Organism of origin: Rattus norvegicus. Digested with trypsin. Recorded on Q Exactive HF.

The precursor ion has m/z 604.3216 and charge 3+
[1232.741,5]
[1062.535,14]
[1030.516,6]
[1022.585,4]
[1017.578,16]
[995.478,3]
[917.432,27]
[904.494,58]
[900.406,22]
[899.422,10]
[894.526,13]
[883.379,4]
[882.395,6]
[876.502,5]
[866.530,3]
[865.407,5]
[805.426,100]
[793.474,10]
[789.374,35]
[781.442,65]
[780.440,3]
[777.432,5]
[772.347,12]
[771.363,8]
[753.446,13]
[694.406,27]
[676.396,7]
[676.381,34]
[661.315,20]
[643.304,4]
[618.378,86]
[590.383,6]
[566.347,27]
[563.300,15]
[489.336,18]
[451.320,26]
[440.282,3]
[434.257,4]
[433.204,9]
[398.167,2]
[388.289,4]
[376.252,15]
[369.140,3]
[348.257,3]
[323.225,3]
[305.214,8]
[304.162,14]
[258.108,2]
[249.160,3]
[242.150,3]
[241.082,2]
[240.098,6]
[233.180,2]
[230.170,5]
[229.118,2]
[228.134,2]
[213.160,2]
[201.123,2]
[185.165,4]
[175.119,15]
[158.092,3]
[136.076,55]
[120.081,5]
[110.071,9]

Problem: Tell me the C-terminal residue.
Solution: Arginine (R)

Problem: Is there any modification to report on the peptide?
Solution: Yes, the peptide bears a TMTpro tag on the N-terminus.

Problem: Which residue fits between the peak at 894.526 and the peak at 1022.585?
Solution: The observed gap, 128.059, agrees with the residue mass of glutamine (Q), 128.059.

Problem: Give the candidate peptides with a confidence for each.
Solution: (tmtpro)-ALEYLQQEVEER (prob. 0.99)

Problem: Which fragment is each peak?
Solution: 136.076 is imm. Y, 158.092 is y1-NH3, 175.119 is y1, 201.123 is int EV-CO, 229.118 is int EV, 240.098 is int QE-H2O, 242.150 is int LQ, 258.108 is int QE, 304.162 is y2, 305.214 is intact tag, 348.257 is a1, 376.252 is b1, 433.204 is y3, 489.336 is b2, 590.383 is a3, 618.378 is b3, 643.304 is y5-H2O, 661.315 is y5, 753.446 is a4, 771.363 is y6-H2O, 772.347 is y6-NH3, 781.442 is b4, 789.374 is y6, 866.530 is a5, 894.526 is b5, 899.422 is y7-H2O, 900.406 is y7-NH3, 917.432 is y7, 1022.585 is b6, 1030.516 is y8
Probably co-isolated: (tmtpro)-EELEVLVQDK(tmtpro), 3+, precursor 604.02. Ions: 451.320 is y1, 563.300 is b2, 566.347 is y2, 676.381 is b3, 694.406 is y3, 793.474 is y4, 805.426 is b4, 904.494 is b5, 1017.578 is b6